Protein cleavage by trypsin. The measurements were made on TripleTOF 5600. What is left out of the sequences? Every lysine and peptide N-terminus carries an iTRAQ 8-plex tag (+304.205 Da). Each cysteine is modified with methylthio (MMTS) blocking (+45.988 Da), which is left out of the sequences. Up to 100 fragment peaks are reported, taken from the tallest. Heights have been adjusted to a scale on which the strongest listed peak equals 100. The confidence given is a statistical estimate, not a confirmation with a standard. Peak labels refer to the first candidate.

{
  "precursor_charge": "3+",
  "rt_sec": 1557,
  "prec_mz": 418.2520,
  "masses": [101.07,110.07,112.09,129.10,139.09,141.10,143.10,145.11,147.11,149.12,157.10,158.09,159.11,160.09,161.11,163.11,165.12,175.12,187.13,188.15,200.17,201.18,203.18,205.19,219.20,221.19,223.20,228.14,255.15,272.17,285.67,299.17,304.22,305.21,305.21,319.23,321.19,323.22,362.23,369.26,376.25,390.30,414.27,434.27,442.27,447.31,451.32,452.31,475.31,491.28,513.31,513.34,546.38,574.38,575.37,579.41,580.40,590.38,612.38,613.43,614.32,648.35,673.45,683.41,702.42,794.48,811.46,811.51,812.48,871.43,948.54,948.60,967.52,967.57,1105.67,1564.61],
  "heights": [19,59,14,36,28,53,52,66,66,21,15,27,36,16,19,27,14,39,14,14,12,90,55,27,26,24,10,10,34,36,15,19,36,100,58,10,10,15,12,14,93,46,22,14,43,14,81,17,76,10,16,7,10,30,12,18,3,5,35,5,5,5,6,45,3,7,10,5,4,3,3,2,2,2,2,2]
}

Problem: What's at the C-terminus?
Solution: It is arginine (R).

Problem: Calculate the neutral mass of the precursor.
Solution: In daltons, 1251.734, from (m/z − 1.00728) × 3.

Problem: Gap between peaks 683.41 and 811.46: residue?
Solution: A residue mass of 128.06, that of glutamine (Q), matches the observed gap of 128.05.

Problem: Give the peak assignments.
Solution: 175.12 = y1 | 272.17 = y2 | 513.31 = y4 | 612.38 = y5 | 683.41 = y6 | 811.46 = y7 | 442.27 = b1 | 285.67 = b2^2 | 321.19 = b3^2 | 158.09 = y1-17 | 255.15 = y2-17 | 414.27 = a1 | 299.17 = int. QAV | 101.07 = imm Q | 110.07 = imm H | 112.09 = imm R-17 | 305.21 = whole tag

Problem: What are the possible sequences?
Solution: HQAVQLPR
Posterior probability: 0.99

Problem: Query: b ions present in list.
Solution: b1, b2 and b3.

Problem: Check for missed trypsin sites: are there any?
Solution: No missed sites.

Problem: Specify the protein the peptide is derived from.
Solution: Polypyrimidine tract-binding protein 3 (PTBP3, O95758), residues 432 to 439.

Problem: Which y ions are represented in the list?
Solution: y1, y2, y4, y5, y6 and y7.